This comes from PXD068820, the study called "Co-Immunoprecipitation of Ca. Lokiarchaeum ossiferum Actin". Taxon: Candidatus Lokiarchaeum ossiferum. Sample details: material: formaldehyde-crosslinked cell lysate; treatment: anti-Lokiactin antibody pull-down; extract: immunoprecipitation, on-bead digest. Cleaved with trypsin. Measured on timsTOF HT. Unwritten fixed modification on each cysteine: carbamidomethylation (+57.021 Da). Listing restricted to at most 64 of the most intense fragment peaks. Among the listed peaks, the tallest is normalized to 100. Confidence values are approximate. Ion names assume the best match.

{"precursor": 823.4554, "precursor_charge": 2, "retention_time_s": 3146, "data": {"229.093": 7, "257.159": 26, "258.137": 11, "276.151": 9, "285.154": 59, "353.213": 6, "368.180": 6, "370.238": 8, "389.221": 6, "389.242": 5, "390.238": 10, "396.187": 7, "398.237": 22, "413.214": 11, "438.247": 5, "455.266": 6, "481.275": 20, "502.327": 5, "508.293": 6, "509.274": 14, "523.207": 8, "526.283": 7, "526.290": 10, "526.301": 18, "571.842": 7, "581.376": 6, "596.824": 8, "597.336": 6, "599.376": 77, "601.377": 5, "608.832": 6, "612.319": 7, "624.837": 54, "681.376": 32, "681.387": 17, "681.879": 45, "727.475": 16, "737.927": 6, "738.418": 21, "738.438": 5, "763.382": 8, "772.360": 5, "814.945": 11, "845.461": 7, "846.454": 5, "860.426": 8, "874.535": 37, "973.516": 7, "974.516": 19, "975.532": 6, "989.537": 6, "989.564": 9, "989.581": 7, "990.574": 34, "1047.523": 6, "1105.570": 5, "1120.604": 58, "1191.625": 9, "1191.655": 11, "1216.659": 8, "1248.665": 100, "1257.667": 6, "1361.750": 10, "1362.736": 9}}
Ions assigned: [(276.151, "y2 +EK"), (389.242, "y3 +I"), (502.327, "y4 +L"), (599.376, "y5 +P"), (727.475, "y6 +K"), (874.535, "y7 +F"), (989.564, "y8 +D"), (1120.604, "y9 +M"), (1191.655, "y10 +A"), (1248.665, "y11 +G"), (624.837, "y11 2+"), (1361.750, "y12 +I"), (681.376, "y12 2+"), (737.927, "y13 2+ +I"), (285.154, "b3 +GNI"), (398.237, "b4 +I"), (455.266, "b5 +G"), (526.301, "b6 +A"), (772.360, "b8 +MD"), (1047.523, "b10 +FK"), (1257.667, "b12 +PL"), (581.376, "y5-H2O"), (508.293, "b6-H2O"), (509.274, "b6-NH3"), (257.159, "a3"), (814.945, "prec-NH3 2+"), (681.879, "y12 2+ iso1")]
Ranking:
* GNIIGAMDFKPLIEK, 0.99
Calculated monoisotopic mass: 1644.8909 Da
Share of listed intensity explained: 66%
Precursor neutral mass: 1644.896 Da
Residues the ladder does not order: G1-N2, E14-K15